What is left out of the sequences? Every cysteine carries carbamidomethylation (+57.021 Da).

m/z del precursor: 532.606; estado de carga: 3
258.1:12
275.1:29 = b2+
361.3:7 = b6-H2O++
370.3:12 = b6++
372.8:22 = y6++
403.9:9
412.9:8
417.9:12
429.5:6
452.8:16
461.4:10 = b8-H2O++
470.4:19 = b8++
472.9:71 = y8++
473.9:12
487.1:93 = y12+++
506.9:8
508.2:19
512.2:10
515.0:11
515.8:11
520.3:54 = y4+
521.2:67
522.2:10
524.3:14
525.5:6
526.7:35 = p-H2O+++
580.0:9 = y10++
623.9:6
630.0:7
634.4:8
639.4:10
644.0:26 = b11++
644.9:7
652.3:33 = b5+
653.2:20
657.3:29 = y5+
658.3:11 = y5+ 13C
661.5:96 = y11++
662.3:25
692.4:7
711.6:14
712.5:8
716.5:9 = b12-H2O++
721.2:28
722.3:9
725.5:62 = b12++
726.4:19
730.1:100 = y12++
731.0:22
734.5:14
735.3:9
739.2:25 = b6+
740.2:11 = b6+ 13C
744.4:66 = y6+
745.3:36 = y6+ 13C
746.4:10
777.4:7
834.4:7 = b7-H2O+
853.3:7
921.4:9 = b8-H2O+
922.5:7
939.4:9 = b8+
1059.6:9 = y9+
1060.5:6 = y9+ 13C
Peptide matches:
- HHYVDSISHPLYK (99%)
Modifications: none; Formula: C74H106N20O20; Calculated mass: 1594.7892 Da; Intensity explained: 65%; Bond coverage: 11 of 12; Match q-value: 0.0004; Protein match: Norrin (NDP, Q00604); Position in protein: 42-54; Taxon: Homo sapiens; Measured neutral mass: 1594.796 Da; Order taken from the database: P10-L11

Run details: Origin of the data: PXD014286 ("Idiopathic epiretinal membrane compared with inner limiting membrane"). Taxonomy: Homo sapiens. Experimental condition: material: epiretinal membrane; clinical group: idiopathic epiretinal membrane. Digest: trypsin. Spectra were acquired by CID fragmentation; the instrument was Orbitrap Fusion. MS2 resolution: low (0.5 m/z tolerance).